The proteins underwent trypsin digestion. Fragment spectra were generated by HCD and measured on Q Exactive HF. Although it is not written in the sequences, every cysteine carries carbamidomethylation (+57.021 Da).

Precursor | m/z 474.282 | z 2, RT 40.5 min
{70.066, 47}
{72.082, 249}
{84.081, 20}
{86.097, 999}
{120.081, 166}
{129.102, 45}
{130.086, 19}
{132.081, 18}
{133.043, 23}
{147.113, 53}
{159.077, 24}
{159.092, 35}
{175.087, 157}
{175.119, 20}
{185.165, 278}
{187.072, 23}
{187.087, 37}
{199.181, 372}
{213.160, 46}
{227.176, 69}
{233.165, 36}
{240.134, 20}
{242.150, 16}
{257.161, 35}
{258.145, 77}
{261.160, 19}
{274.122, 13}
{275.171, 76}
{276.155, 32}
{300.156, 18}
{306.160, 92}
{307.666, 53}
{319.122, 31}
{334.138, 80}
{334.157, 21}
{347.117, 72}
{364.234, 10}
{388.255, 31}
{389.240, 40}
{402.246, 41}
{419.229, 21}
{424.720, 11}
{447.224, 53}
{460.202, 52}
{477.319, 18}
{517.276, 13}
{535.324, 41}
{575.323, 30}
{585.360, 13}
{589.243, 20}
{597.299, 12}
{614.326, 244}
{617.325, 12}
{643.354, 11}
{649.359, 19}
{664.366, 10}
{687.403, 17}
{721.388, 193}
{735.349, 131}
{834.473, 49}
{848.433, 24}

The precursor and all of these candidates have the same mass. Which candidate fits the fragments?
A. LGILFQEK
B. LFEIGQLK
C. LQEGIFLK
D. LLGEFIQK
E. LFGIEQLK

Pick D, LLGEFIQK.

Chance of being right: 99%
Annotation:
y1	147.113
y2	275.171
y3	388.255
y4	535.324
y5	664.366
y6	721.388
y7	834.473
b2	227.176
y1-H2O	129.102
y1-NH3	130.086
y2-H2O	257.161
y2-NH3	258.145
a2	199.181
GE-CO internal	159.077
GE internal	187.072
FI-CO internal	233.165
IQ internal	242.150
FI internal	261.160
LGE internal	300.156
GEF internal	334.138
LGEF internal	447.224
K-NH3 immonium	84.081
L/I immonium	86.097
F immonium	120.081